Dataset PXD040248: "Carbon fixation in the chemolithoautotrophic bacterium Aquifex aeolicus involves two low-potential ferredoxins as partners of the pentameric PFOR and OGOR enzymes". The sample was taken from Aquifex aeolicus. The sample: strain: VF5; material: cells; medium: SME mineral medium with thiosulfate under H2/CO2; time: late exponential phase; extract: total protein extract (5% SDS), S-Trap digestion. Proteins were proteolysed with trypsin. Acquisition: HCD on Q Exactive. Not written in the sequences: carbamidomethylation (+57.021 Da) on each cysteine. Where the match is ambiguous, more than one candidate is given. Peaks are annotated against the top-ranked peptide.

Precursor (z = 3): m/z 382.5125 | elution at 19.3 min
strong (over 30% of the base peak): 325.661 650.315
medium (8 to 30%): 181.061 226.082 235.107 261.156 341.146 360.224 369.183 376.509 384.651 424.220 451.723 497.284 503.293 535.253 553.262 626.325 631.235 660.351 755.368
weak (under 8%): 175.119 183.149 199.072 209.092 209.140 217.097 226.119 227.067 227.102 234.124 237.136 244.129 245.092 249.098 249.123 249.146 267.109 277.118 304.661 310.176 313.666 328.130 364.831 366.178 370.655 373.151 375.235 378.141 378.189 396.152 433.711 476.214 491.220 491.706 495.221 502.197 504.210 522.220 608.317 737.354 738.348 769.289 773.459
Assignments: b2-H2O at 226.082, b2-NH3 at 227.067, y2-NH3 at 244.129, y4++ at 249.146, y2 at 261.156, y5-H2O++ at 304.661, y5++ at 313.666, y3 at 360.224, internal EHV at 366.178, y6-H2O++ at 369.183, b3-H2O at 373.151, precursor-H2O+++ at 376.509, internal EEH-H2O at 378.141, y6++ at 378.189, b6-H2O++ at 384.651, internal EEH at 396.152, y7++ at 451.723, b8-NH3++ at 491.706, internal EEHV at 495.221, y4 at 497.284, b4-H2O at 502.197, y5-H2O at 608.317, y5 at 626.325, b5-H2O at 631.235, y6-H2O at 737.354, y6-NH3 at 738.348, y6 at 755.368
Match: QDFEEHVNK (99%)
Modified residues: none | Formula: C49H72N14O18 | Calculated monoisotopic mass: 1144.5149 Da | Bond coverage: 6 of 8 | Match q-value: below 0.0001 | Neutral mass: 1144.516 Da